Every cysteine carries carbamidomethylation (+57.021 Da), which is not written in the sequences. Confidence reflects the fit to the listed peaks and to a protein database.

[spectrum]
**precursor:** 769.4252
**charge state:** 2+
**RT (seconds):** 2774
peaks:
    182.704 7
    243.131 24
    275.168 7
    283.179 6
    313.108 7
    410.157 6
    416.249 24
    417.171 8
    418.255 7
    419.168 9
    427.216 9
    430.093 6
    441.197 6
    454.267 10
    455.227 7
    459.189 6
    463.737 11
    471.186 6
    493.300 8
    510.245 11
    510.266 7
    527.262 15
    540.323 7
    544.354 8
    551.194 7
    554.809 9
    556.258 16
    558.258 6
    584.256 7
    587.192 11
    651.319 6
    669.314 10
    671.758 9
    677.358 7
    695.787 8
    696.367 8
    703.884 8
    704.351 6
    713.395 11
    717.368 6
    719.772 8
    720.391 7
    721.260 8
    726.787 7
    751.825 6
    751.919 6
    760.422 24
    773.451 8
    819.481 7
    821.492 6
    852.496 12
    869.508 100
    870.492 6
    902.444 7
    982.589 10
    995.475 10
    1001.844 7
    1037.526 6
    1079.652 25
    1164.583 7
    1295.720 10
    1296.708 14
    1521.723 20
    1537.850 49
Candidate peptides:
1) IETDPLPDIKPATK, probability 0.99
Elemental formula: C69H116N16O23
Theoretical neutral mass: 1536.8399 Da
Precursor error: -2.6 ppm
Intensity explained: 48%
Backbone bonds with an ion: 7 of 13
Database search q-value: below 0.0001
Protein: Complement C4 (c4, A0A6P6LD37)
Protein positions: 565-578
Precursor neutral mass: 1536.836 Da
Assigned peaks: b2 = 243.13, y4 = 416.25, TDPL internal = 427.22, b4-H2O = 441.20, PDIK internal = 454.27, y10²⁺ = 540.32, y5 = 544.35, b5 = 556.26, b13²⁺ = 696.37, y13-H2O²⁺ = 703.88, precursor-H2O²⁺ = 760.42, y8-NH3 = 852.50, y8 = 869.51, y9 = 982.59, y10 = 1079.65, y12 = 1295.72, precursor = 1537.85

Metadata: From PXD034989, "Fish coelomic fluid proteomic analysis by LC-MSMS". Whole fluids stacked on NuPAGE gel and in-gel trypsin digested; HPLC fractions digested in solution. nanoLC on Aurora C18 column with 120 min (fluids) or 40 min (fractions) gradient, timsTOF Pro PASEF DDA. Enzyme used for proteolysis: trypsin. Mass spectrometer used: timsTOF Pro.